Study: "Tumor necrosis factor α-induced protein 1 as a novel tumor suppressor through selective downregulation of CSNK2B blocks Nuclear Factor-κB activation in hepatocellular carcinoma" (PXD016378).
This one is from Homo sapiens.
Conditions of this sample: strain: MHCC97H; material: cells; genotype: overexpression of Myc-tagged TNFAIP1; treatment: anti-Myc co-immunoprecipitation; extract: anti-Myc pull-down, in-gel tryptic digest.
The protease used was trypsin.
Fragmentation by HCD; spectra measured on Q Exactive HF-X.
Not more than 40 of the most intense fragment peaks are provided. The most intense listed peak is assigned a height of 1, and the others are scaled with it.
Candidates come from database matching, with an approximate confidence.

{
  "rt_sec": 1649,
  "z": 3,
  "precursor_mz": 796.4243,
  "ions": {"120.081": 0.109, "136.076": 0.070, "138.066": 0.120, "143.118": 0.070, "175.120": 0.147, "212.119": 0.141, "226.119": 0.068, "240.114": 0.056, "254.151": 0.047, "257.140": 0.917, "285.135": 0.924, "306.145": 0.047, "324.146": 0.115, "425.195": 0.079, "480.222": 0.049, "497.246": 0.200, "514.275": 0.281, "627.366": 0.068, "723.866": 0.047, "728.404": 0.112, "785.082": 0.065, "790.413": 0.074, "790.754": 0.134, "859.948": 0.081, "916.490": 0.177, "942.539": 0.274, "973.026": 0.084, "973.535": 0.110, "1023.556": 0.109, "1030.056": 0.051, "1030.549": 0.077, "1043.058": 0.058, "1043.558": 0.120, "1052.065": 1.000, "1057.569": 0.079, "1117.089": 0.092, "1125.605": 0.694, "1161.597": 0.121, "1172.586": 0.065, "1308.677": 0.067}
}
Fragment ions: 175.120 [y(1)+], 514.275 [y(4)+], 627.366 [y(5)+], 728.404 [y(6)+], 942.539 [y(8)+], 1057.569 [y(9)+], 1172.586 [y(10)+], 859.948 [y(14)++], 916.490 [y(15)++], 973.026 [y(16)++], 1023.556 [y(17)++], 1052.065 [y(18)++], 1125.605 [y(19)++], 285.135 [b(2)+], 497.246 [y(4)-NH3+], 1043.058 [y(18)-H2O++], 1043.558 [y(18)-NH3++], 1117.089 [y(19)-NH3++], 324.146 [b(3)-H2O+], 425.195 [b(4)-H2O+], 257.140 [a(2)+], 790.413 [parent-H2O+++], 790.754 [parent-NH3+++], 226.119 [internal-PQ], 306.145 [internal-FGT], 120.081 [Imm-F], 136.076 [Imm-Y], 973.535 [y(16)++ 13C]
Interpretation: HFGTILNYLRDDTITLPQNR
Assignment confidence: very strong
Chemical formula: C106H167N31O32; Monoisotopic mass: 2386.2393 Da; Precursor error: +4.9 ppm; Intensity explained: 87%; Bond coverage: 13 of 19; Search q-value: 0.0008; Measured neutral mass: 2386.251 Da